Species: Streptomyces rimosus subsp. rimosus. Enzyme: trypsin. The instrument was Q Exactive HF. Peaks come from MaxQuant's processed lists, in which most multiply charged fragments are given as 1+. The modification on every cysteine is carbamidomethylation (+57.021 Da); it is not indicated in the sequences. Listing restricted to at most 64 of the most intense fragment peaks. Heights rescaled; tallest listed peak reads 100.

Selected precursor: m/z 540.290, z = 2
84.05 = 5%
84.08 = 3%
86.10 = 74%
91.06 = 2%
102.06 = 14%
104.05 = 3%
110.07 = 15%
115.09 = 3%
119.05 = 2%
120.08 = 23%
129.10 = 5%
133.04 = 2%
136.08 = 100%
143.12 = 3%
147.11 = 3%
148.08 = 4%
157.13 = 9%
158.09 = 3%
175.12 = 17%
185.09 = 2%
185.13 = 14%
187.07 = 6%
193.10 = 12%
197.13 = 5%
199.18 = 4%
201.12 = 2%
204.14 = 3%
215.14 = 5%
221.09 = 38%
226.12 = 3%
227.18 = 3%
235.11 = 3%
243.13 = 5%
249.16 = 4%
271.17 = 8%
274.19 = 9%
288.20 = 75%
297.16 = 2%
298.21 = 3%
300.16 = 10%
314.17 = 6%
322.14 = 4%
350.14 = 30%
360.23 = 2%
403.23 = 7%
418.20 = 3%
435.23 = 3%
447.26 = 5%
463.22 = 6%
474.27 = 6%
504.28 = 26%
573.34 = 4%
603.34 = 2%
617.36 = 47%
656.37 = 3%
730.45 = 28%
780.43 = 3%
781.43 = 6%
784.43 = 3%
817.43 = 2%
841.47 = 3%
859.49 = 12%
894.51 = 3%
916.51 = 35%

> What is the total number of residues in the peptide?
Number of residues: 9.

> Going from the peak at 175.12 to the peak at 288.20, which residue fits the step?
The interval measures 113.08 and matches leucine or isoleucine (L/I), residue mass 113.08.

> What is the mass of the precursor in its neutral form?
Computed: 1078.565 Da. Method: (m/z − 1.00728) × 2.

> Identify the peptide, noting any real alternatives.
YGELITDLR (high)

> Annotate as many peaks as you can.
84.05  immonium E-H2O
86.10  immonium L/I
102.06  immonium E
136.08  immonium Y
158.09  y1-NH3+
175.12  y1+
187.07  int(GE)
193.10  a2+
197.13  int(IT-H2O)
199.18  int(LI-CO)
215.14  int(IT)
221.09  b2+
227.18  int(LI)
243.13  int(EL)
288.20  y2+
300.16  int(GEL)
322.14  a3+
350.14  b3+
403.23  y3+
435.23  a4+
463.22  b4+
504.28  y4+
617.36  y5+
730.45  y6+
841.47  y7-H2O+
859.49  y7+
916.51  y8+